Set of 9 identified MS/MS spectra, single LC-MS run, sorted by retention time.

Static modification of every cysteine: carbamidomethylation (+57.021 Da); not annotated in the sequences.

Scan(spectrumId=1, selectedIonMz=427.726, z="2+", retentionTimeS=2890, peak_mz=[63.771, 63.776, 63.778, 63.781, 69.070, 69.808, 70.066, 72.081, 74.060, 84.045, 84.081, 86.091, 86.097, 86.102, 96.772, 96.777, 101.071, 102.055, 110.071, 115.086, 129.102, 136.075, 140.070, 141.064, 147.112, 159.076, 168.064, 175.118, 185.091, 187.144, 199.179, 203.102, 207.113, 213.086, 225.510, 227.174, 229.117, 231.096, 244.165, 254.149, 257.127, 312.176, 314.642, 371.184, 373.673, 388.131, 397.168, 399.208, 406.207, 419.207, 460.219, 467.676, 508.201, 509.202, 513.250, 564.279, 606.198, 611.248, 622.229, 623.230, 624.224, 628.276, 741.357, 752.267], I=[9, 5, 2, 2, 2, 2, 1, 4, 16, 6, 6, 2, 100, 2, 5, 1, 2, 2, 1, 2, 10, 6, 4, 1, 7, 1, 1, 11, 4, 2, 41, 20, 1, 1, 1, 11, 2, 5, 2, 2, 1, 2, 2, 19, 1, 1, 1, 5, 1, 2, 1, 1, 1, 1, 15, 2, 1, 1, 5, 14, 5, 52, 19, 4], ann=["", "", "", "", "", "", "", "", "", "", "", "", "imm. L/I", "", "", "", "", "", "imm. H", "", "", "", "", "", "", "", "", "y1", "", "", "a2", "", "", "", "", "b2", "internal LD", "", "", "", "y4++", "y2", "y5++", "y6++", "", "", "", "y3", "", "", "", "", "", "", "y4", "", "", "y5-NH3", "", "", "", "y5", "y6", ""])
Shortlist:
1. ILDNSHR | 99%
Intensity explained: 61%

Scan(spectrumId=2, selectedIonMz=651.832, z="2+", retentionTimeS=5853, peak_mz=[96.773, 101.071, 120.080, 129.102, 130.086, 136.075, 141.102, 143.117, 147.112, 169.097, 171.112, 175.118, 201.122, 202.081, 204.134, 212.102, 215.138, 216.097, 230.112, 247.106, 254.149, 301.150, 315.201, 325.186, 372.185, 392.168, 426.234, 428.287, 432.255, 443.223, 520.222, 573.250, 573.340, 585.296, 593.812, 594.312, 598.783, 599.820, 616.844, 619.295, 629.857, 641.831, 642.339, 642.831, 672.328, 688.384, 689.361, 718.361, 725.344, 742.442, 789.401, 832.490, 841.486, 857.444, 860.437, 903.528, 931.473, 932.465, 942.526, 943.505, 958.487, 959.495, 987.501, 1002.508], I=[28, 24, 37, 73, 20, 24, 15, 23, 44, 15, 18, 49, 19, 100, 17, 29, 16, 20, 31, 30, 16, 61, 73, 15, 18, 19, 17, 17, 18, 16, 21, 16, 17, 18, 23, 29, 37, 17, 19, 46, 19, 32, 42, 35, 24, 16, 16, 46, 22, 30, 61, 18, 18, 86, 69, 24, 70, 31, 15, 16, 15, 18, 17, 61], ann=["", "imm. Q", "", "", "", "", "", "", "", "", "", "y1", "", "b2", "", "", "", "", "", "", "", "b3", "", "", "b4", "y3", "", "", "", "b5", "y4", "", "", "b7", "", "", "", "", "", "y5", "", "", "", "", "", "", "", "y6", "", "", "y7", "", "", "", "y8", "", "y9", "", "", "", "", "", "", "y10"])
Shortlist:
1. SNVAAAAVVQGCR | 99%
Intensity explained: 35%

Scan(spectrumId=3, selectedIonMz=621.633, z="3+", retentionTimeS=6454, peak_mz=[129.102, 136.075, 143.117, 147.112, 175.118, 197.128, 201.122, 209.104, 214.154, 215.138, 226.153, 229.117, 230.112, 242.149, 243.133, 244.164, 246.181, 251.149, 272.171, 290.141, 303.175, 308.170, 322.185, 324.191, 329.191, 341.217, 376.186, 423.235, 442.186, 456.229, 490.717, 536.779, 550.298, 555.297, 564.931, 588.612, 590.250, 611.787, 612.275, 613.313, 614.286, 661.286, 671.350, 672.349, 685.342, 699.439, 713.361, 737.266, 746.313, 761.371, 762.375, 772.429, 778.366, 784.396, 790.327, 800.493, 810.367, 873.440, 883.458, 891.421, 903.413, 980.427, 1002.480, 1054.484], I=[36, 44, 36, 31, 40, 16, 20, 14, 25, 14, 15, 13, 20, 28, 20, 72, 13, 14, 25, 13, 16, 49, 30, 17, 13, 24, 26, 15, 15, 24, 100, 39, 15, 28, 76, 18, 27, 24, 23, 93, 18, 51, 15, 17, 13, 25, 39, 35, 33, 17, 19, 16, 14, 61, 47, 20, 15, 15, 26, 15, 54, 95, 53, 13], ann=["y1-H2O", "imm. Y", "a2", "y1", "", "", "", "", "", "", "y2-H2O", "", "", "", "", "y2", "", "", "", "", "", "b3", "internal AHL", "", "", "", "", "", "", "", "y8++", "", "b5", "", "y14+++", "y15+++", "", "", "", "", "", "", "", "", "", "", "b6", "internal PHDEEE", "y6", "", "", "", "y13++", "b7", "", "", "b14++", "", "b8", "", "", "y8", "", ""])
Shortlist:
1. VAHLEYAVPHDEEEPK | 99%
Intensity explained: 44%
Probably mixed in: QLVLEAGQDDR, 2+, precursor 622.32. Ions: y1 175.12, b2 242.15, b3 341.22, y5 590.25, y6 661.29, y7 790.33, y8 903.41, y9 1002.48

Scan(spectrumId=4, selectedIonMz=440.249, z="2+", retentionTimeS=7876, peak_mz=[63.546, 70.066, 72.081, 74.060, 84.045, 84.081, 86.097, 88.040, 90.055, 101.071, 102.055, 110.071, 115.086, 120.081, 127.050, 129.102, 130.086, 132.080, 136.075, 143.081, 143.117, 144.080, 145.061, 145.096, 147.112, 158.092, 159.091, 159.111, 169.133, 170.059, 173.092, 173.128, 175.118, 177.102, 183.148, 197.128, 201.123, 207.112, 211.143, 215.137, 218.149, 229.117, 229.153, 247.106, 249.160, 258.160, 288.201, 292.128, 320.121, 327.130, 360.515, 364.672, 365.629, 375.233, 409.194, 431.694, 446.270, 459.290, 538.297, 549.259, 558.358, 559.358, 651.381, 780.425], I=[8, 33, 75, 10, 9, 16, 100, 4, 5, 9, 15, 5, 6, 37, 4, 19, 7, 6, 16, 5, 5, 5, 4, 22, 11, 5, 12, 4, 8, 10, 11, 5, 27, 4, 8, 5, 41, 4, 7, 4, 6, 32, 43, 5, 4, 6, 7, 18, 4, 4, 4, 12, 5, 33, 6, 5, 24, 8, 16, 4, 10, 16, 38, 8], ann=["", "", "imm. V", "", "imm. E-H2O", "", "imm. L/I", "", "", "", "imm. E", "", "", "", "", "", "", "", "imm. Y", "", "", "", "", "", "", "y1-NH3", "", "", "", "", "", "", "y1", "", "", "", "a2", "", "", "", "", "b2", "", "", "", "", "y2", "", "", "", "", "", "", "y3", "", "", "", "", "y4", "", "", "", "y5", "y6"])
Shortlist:
1. VELYSLR | 99%
Intensity explained: 47%

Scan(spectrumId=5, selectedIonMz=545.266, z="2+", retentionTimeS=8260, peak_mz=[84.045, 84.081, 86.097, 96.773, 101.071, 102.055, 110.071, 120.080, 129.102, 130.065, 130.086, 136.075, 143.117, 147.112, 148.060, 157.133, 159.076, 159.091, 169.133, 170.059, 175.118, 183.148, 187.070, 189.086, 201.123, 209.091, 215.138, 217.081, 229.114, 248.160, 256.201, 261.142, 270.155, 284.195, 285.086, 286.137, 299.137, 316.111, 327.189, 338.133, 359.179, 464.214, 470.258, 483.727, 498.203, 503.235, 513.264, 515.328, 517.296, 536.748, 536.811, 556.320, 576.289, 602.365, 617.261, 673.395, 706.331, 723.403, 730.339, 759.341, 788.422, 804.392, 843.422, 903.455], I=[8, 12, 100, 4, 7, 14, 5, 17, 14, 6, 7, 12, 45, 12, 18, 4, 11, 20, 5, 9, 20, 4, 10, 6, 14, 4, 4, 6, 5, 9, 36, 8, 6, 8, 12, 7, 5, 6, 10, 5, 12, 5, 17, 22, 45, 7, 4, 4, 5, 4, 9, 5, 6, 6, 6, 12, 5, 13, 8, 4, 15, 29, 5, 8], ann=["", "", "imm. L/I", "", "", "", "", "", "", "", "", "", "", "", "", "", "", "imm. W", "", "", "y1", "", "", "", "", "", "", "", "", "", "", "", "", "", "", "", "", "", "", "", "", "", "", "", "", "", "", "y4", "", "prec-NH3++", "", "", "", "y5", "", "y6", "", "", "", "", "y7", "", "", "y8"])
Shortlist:
1. WDDASINIR | 99%
Intensity explained: 25%

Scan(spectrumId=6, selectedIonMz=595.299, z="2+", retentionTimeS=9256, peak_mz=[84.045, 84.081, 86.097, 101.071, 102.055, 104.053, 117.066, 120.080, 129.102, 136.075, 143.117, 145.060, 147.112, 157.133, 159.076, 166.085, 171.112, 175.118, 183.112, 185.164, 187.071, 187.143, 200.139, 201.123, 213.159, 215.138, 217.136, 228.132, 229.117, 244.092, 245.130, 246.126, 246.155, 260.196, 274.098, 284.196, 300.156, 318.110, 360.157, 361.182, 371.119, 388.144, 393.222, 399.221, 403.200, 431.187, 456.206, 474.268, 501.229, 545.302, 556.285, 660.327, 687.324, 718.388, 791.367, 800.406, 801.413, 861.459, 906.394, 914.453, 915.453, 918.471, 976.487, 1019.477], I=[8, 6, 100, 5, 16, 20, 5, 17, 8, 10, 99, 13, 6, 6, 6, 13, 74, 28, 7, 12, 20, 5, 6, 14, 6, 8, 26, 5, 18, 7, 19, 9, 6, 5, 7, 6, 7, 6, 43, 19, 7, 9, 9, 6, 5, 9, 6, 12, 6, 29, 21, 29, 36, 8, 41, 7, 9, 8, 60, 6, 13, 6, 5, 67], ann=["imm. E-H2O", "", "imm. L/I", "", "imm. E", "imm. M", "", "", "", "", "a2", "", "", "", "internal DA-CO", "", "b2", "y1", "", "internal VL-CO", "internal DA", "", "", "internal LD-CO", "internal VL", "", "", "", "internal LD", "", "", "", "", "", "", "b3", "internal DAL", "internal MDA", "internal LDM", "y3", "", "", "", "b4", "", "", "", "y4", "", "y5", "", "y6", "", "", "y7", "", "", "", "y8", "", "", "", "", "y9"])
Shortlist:
1. AVLDMDALGER | 99%
Intensity explained: 67%

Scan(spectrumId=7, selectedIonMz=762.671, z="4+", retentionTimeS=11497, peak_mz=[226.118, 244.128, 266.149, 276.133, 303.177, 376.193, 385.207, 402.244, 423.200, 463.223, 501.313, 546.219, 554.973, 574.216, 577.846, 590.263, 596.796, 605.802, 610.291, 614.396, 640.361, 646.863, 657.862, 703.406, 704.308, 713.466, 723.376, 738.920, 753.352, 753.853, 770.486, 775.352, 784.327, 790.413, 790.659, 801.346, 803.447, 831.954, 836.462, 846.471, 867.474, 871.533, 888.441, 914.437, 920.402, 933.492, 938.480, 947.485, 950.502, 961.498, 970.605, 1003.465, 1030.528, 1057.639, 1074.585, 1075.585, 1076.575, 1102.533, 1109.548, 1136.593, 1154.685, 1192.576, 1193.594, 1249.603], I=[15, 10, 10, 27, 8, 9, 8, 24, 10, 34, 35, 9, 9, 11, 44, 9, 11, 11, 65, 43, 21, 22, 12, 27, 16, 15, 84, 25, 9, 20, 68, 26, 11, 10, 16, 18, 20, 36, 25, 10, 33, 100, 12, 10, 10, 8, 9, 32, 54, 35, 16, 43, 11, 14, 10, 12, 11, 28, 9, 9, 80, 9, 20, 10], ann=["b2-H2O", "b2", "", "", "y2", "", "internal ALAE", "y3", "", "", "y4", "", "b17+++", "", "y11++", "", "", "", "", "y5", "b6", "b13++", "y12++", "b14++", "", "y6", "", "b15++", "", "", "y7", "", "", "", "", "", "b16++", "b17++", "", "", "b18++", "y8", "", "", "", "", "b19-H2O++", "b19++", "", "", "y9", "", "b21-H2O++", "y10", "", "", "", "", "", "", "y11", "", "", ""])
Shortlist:
1. DKPVSLKPAVDAALAEGACPSVTGVLVVQR | 99%
Intensity explained: 50%

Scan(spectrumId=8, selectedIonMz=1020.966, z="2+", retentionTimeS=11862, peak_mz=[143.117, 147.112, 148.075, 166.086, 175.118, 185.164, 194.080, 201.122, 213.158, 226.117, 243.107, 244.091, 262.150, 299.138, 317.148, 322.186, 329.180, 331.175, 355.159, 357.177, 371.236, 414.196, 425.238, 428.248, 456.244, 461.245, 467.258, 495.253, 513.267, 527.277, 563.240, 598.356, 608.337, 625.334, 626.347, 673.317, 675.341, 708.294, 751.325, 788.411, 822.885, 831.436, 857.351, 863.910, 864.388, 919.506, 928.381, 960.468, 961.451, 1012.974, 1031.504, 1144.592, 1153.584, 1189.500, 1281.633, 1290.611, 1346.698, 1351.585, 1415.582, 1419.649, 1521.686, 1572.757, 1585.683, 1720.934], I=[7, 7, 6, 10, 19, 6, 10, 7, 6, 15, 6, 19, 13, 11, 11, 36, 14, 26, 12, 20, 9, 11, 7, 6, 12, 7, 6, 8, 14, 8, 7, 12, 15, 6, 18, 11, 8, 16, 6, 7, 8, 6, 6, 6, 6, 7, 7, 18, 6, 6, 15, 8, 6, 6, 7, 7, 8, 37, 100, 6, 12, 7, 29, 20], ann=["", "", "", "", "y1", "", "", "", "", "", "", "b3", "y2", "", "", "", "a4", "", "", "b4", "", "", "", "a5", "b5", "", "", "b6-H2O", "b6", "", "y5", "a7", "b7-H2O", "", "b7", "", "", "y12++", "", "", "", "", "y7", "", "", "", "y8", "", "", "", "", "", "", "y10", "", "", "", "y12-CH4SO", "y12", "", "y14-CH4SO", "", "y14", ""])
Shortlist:
1. GADLVGLPENFAFM[+15.9949]GEDSR | 99%
Intensity explained: 49%

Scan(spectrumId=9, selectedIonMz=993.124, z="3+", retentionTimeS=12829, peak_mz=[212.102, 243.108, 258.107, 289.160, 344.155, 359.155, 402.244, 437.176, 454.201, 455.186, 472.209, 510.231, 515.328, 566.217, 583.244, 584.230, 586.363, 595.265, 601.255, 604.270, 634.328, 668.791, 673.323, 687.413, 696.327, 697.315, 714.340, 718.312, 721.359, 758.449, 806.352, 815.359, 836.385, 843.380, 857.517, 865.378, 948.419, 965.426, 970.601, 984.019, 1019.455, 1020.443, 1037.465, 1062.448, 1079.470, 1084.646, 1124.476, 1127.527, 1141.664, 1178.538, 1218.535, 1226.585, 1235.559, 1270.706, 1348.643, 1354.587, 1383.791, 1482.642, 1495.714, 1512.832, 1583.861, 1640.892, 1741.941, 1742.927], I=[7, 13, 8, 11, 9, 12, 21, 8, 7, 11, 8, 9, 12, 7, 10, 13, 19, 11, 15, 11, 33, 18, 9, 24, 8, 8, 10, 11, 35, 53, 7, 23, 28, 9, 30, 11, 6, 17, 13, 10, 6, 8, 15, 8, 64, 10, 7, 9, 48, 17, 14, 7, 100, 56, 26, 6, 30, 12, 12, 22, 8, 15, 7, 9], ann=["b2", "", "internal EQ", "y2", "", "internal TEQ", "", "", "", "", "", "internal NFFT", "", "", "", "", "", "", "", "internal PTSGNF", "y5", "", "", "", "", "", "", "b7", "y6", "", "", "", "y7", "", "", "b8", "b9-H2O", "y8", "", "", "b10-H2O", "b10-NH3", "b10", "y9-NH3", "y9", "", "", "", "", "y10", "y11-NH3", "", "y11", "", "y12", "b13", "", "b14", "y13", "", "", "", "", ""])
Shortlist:
1. NPTSGNFFTASTEQFIGVNEDSPTFNR | 99%
Intensity explained: 44%

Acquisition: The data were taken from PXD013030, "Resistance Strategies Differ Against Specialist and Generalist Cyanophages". Digestion protease: trypsin. Acquisition details: instrument Q Exactive, fragmentation HCD.